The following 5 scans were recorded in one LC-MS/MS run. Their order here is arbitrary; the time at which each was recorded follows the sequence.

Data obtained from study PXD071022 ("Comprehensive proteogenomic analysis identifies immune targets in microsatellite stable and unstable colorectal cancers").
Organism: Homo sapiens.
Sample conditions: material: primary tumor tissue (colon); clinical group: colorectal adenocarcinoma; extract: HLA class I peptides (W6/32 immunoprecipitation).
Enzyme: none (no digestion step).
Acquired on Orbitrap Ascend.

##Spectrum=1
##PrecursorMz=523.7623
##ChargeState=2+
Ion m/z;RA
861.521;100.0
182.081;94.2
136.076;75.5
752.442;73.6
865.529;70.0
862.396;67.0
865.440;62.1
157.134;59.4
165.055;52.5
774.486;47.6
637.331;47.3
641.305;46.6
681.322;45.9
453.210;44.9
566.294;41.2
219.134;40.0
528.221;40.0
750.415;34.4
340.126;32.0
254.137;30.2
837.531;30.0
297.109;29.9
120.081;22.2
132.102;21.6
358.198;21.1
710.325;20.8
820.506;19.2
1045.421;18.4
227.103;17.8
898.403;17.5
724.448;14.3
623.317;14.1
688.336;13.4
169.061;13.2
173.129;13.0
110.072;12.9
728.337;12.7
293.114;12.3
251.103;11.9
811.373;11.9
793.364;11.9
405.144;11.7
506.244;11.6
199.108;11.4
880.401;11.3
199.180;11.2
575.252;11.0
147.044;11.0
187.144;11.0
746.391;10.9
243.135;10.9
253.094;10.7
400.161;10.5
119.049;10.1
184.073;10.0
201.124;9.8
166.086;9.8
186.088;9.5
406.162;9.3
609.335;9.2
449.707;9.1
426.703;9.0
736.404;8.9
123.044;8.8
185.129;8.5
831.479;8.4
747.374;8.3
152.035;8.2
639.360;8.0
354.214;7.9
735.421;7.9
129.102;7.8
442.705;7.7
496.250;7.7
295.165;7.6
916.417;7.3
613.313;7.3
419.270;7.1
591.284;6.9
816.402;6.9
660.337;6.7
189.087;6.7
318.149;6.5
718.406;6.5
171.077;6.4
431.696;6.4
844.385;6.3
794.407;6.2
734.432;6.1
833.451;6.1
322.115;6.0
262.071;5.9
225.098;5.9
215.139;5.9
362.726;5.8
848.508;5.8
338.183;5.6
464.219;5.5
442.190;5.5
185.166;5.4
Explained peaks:
y1: 182.081
imm Y: 136.076
y7: 862.396
b8: 865.440
a2: 157.134
b6: 637.331
internal LDSH: 453.210
b7: 750.415
internal DSH: 340.126
y2: 297.109
imm H: 110.072
a6: 609.335
b2: 185.129
y6: 747.374
y5: 660.337
y7-H2O: 844.385
internal DSH-H2O: 322.115
internal SHI: 338.183
Peptide call: ALDSHILDY [99%]
Recorded at 78.2 min

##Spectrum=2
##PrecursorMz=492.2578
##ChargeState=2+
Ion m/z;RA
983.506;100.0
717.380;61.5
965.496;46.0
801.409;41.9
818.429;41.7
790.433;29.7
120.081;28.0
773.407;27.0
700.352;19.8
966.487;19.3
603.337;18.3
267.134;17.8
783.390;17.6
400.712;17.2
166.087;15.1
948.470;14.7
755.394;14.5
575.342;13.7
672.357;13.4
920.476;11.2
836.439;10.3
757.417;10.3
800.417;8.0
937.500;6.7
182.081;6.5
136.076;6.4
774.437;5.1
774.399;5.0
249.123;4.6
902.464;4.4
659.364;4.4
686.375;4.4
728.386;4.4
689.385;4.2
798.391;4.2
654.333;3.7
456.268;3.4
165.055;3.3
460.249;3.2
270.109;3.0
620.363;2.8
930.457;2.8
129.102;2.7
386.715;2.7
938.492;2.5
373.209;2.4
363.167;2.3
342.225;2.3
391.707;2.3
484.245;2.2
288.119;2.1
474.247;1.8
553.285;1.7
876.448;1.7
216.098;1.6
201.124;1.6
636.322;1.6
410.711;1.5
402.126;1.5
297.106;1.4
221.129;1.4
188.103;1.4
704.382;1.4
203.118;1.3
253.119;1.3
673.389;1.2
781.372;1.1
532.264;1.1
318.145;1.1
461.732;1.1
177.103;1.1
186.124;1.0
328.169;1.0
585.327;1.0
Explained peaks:
p: 983.506
b7: 717.380
b8-NH3: 801.409
b8: 818.429
a8: 790.433
imm F: 120.081
b7-NH3: 700.352
b6: 603.337
y2: 267.134
b8-H2O^2+: 400.712
y1: 166.087
a6: 575.342
b8-H2O: 800.417
y2-H2O: 249.123
a7: 689.385
y7: 798.391
b5: 456.268
y3-H2O: 363.167
b3: 342.225
y7-NH3: 781.372
b2: 186.124
b6-H2O: 585.327
Peptide call: GKRGGFNTF [99%]
Recorded at 39.8 min

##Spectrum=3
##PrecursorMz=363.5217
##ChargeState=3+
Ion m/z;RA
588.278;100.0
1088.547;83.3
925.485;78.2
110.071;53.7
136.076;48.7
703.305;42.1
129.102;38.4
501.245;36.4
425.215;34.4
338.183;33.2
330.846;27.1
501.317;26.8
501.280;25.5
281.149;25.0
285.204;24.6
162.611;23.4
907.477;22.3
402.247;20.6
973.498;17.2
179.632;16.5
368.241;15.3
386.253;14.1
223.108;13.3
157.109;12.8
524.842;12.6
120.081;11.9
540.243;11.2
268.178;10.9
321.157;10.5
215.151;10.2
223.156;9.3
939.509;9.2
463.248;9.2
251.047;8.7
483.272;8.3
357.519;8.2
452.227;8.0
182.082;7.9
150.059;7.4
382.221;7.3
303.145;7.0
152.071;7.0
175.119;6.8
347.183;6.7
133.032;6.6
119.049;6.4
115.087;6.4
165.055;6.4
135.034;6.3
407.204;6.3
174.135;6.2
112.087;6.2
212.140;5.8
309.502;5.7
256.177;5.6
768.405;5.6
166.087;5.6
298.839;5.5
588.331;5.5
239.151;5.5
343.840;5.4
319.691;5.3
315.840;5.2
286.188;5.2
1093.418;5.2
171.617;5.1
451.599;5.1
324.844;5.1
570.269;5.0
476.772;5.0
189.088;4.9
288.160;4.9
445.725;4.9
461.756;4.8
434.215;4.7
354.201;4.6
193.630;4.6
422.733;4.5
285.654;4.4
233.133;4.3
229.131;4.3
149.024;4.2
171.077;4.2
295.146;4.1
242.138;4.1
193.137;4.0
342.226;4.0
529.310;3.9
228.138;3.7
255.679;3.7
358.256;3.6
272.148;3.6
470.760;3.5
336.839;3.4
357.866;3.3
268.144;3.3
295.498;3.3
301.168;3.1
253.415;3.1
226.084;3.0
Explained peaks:
y4: 588.278
p: 1088.547
imm Y: 136.076
y5: 703.305
y3: 501.245
y2: 338.183
b4: 501.280
b2: 285.204
b7: 907.477
b3-H2O: 368.241
b3: 386.253
b2-NH3: 268.178
y2-NH3: 321.157
b4-H2O: 483.272
p-H2O^3+: 357.519
y1: 182.082
internal SYR: 407.204
imm R-NH3: 112.087
y4-H2O: 570.269
b7-NH3^2+: 445.725
b3^2+: 193.630
b5-H2O^2+: 285.654
b4-H2O^2+: 242.138
a3: 358.256
Peptide call: RKTDSYRY [99%]
Recorded at 17.1 min

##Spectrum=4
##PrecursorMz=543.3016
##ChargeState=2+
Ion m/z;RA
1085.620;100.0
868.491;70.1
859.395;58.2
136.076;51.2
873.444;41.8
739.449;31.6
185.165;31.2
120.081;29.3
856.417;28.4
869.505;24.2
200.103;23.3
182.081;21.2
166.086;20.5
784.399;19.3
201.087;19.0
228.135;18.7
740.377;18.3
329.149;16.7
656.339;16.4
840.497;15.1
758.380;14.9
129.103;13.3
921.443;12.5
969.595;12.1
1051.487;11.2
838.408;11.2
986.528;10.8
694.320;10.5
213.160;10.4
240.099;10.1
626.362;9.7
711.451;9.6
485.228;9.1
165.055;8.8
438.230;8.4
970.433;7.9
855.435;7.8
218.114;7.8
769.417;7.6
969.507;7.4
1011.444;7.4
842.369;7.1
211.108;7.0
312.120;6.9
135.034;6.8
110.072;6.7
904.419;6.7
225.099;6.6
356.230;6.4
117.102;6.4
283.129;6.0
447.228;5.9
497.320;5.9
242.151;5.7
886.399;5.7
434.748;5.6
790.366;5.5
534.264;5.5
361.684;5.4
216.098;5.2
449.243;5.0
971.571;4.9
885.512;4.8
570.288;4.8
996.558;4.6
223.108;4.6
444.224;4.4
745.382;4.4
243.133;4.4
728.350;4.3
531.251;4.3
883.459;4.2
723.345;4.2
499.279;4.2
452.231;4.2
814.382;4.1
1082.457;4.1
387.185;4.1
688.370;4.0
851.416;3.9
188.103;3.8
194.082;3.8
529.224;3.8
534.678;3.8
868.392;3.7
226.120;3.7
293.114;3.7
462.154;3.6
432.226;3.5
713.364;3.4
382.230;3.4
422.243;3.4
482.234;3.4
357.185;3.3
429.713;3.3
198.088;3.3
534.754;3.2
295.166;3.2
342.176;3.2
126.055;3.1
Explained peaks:
b7: 868.491
y7: 873.444
b6: 739.449
a2: 185.165
y7-NH3: 856.417
y2-H2O: 200.103
y2-NH3: 201.087
y3-H2O: 329.149
a7: 840.497
y8: 986.528
b2: 213.160
b5: 626.362
a6: 711.451
y7-H2O: 855.435
y2: 218.114
y8-NH3: 969.507
b4: 497.320
b7^2+: 434.748
b8: 996.558
y6: 745.382
Peptide call: VLQRELEQA [99%]
Probably co-isolated: VQNKNSSYF (2+), giving y1 166.086, b2 228.135, b3 342.176, b7 758.380, y7 859.395, b8 921.443
Recorded at 40.6 min

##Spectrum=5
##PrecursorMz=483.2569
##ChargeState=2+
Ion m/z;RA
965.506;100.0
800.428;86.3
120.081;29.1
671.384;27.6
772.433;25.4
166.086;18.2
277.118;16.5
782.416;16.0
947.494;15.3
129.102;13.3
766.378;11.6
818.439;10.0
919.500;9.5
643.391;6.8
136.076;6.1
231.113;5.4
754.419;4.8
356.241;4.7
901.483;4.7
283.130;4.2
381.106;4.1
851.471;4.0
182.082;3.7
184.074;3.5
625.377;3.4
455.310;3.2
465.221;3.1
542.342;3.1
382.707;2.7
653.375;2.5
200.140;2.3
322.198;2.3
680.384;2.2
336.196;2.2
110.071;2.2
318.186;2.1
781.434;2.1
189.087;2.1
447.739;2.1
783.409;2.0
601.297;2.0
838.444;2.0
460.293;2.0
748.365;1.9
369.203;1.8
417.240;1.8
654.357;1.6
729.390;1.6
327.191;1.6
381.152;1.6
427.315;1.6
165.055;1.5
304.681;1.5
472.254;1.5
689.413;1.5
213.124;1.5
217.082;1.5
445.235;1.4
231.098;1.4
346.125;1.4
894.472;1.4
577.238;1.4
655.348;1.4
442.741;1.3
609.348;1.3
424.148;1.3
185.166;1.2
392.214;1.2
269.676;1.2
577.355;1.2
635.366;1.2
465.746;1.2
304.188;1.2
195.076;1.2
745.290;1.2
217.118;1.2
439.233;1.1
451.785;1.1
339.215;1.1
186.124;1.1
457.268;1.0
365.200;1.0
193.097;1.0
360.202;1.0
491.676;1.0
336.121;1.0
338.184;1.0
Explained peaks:
p: 965.506
b7: 800.428
imm F: 120.081
b6: 671.384
a7: 772.433
y1: 166.086
y2-H2O: 277.118
b7-H2O: 782.416
y6: 766.378
a6: 643.391
b3: 356.241
b4: 455.310
b5: 542.342
b6-H2O: 653.375
b2: 200.140
b6^2+: 336.196
internal SE-CO: 189.087
y7^2+: 447.739
y6-H2O: 748.365
b6-NH3: 654.357
b6-H2O^2+: 327.191
a4: 427.315
internal RVSE: 472.254
internal SE: 217.082
internal SEE: 346.125
y7: 894.472
b3-NH3: 339.215
Peptide call: AKRVSEEF [99%]
Recorded at 28.6 min